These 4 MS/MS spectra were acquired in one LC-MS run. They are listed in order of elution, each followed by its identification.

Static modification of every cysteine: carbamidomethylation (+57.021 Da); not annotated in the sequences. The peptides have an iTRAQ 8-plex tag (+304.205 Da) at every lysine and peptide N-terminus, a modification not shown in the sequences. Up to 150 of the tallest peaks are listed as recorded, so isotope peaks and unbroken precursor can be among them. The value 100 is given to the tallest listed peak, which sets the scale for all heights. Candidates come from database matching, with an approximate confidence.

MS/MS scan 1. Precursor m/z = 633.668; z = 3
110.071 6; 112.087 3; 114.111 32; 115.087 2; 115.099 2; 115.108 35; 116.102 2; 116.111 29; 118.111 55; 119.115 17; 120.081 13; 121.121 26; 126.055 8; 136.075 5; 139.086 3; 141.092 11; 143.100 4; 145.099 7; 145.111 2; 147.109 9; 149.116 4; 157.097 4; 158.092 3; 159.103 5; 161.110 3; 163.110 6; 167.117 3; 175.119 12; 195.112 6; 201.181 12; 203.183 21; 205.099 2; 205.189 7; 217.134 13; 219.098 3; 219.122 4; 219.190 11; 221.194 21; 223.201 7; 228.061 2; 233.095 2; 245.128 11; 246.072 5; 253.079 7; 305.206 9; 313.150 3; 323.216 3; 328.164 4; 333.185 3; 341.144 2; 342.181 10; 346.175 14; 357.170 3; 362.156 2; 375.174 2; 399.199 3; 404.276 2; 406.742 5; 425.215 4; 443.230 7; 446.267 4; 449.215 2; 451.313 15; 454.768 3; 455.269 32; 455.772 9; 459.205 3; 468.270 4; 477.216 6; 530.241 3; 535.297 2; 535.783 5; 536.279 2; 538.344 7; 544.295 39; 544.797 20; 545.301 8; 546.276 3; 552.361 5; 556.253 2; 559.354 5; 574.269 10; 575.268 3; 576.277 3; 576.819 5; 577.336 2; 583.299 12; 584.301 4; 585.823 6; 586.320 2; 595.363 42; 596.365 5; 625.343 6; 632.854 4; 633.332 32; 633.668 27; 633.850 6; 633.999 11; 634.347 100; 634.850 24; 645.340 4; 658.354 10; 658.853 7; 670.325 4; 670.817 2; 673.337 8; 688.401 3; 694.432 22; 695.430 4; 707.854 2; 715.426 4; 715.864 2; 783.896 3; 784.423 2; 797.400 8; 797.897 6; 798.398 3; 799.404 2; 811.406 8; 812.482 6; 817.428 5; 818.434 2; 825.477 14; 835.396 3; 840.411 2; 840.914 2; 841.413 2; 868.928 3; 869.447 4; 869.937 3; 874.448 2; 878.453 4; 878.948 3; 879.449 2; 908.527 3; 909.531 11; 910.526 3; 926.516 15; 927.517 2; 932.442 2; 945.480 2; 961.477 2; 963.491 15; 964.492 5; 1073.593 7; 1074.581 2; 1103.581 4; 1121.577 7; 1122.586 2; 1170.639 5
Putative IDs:
* YDIDNREELLASR as its M+1 isotope - 99%
Labelled peaks: 175.119 = y1; 333.185 = y3; 446.267 = y4; 559.354 = y5; 688.401 = y6; 817.428 = y7; 544.295 = y9++; 658.354 = y11++; 715.864 = y12++; 468.270 = b1; 583.299 = b2; 811.406 = b4; 670.325 = b8++; 158.092 = y1-NH3; 245.128 = y2-NH3; 535.297 = y9-H2O++; 535.783 = y9-NH3++; 633.332 = precursor+++; 112.087 = R-NH3 immonium; 136.075 = Y immonium; 114.111 = reporter ion; 115.108 = reporter ion; 116.102 = reporter ion; 116.111 = reporter ion; 118.111 = reporter ion; 119.115 = reporter ion; 121.121 = reporter ion; 544.797 = y9++ iso1; 545.301 = y9++ iso2; 584.301 = b2 iso1; 633.668 = precursor+++ iso1; 633.999 = precursor+++ iso2; 658.853 = y11++ iso1; 818.434 = y7 iso1

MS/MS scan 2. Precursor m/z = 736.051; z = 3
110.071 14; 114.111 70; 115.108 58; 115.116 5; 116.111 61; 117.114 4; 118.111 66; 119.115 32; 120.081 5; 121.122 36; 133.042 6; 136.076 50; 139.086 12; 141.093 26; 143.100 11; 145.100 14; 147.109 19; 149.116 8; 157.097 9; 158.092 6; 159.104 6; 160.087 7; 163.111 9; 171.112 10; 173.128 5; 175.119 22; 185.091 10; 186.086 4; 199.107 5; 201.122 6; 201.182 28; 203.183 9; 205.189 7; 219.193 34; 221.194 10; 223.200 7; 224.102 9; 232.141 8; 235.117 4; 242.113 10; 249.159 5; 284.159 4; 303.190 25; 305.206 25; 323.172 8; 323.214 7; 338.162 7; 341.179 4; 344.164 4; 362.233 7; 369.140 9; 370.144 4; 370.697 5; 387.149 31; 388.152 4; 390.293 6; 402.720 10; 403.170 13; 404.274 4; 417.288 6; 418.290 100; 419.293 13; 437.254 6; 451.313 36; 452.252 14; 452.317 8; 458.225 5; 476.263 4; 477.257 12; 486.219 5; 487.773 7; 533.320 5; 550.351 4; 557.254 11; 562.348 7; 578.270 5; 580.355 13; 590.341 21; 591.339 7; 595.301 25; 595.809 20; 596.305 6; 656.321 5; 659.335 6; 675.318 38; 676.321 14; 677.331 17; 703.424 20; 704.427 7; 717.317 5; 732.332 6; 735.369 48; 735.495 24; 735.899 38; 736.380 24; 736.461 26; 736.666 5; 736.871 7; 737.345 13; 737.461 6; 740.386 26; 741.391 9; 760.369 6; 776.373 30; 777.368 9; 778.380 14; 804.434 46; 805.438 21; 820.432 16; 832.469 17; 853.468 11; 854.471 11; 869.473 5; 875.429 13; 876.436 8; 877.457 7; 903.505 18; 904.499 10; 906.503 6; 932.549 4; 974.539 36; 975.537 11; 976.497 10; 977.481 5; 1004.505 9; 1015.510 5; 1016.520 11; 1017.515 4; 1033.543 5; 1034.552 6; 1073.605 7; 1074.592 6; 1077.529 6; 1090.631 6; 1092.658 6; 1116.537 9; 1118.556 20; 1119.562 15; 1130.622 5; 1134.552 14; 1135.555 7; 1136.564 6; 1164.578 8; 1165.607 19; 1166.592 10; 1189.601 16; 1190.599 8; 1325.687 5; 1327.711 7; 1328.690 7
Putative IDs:
* GDLLEGDNAYLCEK as its M+1 isotope - 99%
Labelled peaks: 451.313 = y1; 580.355 = y2; 740.386 = y3; 370.697 = y3++; 853.468 = y4; 1016.520 = y5; 362.233 = b1; 477.257 = b2; 590.341 = b3; 703.424 = b4; 832.469 = b5; 1004.505 = b7; 1118.556 = b8; 1189.601 = b9; 562.348 = a3; 133.042 = C(cam) immonium; 136.076 = Y immonium; 114.111 = reporter ion; 115.108 = reporter ion; 115.116 = reporter ion; 116.111 = reporter ion; 117.114 = reporter ion; 118.111 = reporter ion; 119.115 = reporter ion; 121.122 = reporter ion; 452.317 = y1 iso1; 591.339 = b3 iso1; 704.427 = b4 iso1; 741.391 = y3 iso1; 854.471 = y4 iso1; 1017.515 = y5 iso1; 1119.562 = b8 iso1; 1190.599 = b9 iso1

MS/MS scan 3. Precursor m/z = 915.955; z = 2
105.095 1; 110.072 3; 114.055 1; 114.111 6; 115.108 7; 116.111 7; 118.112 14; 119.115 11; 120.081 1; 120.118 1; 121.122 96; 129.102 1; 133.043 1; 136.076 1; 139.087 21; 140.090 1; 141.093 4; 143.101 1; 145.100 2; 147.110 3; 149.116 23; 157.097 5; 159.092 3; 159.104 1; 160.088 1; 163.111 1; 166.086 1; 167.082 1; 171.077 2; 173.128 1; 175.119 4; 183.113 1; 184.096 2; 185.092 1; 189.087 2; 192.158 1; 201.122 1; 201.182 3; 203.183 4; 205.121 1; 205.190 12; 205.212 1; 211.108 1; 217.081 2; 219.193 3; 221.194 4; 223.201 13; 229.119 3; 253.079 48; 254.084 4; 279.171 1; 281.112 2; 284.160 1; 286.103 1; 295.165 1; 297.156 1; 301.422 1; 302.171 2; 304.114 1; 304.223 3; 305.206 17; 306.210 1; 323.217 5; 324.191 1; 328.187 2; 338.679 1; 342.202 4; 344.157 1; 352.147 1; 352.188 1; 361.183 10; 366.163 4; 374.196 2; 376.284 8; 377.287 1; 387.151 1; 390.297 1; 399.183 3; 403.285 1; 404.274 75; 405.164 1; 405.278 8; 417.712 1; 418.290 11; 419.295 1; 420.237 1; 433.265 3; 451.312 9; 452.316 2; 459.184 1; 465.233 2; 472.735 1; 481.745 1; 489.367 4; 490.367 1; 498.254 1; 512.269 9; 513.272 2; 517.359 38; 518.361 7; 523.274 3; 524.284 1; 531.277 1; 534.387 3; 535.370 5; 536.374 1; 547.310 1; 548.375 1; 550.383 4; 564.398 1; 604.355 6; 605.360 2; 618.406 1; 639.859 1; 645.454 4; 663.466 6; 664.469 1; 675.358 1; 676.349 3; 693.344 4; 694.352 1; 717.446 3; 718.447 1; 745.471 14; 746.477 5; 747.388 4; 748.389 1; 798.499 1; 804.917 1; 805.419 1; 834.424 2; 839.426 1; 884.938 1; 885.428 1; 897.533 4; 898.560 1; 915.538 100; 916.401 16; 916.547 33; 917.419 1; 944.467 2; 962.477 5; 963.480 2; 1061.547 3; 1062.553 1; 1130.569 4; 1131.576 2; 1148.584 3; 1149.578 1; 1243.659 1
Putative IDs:
* QNEASQVSITSTDF - 90%
Labelled peaks: 166.086 = y1; 281.112 = y2; 433.265 = b1; 547.310 = b2; 676.349 = b3; 747.388 = b4; 834.424 = b5; 962.477 = b6; 1061.547 = b7; 1148.584 = b8; 944.467 = b6-H2O; 1130.569 = b8-H2O; 1243.659 = b9-H2O; 114.111 = reporter ion; 115.108 = reporter ion; 116.111 = reporter ion; 118.112 = reporter ion; 119.115 = reporter ion; 120.118 = reporter ion; 121.122 = reporter ion; 748.389 = b4 iso1; 963.480 = b6 iso1; 1062.553 = b7 iso1; 1131.576 = b8-H2O iso1; 1149.578 = b8 iso1

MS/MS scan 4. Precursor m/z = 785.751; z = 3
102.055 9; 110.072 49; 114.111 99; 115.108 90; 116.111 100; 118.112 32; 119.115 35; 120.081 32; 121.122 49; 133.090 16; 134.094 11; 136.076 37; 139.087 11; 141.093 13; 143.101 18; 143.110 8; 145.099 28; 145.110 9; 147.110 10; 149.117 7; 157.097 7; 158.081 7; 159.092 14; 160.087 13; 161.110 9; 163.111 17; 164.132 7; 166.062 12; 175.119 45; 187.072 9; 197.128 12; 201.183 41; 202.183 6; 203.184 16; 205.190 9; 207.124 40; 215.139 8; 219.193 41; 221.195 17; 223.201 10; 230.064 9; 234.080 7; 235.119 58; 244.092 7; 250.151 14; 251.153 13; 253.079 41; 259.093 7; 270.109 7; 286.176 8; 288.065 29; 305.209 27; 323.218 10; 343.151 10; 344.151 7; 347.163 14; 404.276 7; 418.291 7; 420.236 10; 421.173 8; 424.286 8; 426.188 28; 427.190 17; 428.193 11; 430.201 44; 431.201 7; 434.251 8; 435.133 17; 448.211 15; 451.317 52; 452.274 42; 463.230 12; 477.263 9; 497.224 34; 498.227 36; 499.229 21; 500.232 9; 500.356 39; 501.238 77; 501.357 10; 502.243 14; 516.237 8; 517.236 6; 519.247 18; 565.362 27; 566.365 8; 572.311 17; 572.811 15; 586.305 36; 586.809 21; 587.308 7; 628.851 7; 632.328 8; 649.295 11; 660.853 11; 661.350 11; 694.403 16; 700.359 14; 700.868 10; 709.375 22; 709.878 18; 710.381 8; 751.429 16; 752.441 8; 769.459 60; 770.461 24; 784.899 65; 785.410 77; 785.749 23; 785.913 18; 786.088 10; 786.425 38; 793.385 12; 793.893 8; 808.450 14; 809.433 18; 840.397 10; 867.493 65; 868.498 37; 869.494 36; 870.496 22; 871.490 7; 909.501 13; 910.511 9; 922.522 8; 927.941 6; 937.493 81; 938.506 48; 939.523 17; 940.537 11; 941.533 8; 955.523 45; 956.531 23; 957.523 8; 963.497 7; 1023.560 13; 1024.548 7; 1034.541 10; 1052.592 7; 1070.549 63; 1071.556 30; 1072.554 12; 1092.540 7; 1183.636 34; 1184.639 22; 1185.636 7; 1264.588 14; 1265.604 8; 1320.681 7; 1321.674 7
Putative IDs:
* FIGEGEPHIDGEPGDLVIR as its M+1 isotope - 99%
Labelled peaks: 175.119 = y1; 500.356 = y4; 769.459 = y7; 955.523 = y9; 1070.549 = y10; 1183.636 = y11; 1320.681 = y12; 660.853 = y12++; 709.375 = y13++; 452.274 = b1; 565.362 = b2; 751.429 = b4; 808.450 = b5; 937.493 = b6; 1034.541 = b7; 586.305 = b8++; 700.359 = b10++; 793.385 = b12++; 927.941 = b15++; 424.286 = a1; 909.501 = a6; 785.410 = precursor+++; 244.092 = internal GEG; 270.109 = internal PGD; 463.230 = internal PHID; 649.295 = internal PHIDGE; 102.055 = E immonium; 110.072 = H immonium; 114.111 = reporter ion; 115.108 = reporter ion; 116.111 = reporter ion; 118.112 = reporter ion; 119.115 = reporter ion; 121.122 = reporter ion; 501.357 = y4 iso1; 566.365 = b2 iso1; 586.809 = b8++ iso1; 587.308 = b8++ iso2; 661.350 = y12++ iso1; 709.878 = y13++ iso1; 710.381 = y13++ iso2; 770.461 = y7 iso1; 785.749 = precursor+++ iso1; 786.088 = precursor+++ iso2; 793.893 = b12++ iso1; 910.511 = a6 iso1; 956.531 = y9 iso1; 1071.556 = y10 iso1; 1072.554 = y10 iso2; 1184.639 = y11 iso1; 1185.636 = y11 iso2; 1321.674 = y12 iso1

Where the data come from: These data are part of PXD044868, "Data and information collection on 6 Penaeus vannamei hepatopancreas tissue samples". Taxon: Penaeus vannamei. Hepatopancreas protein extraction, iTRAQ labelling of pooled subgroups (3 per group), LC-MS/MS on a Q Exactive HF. The peptides result from digestion with trypsin. Instrument | Q Exactive HF.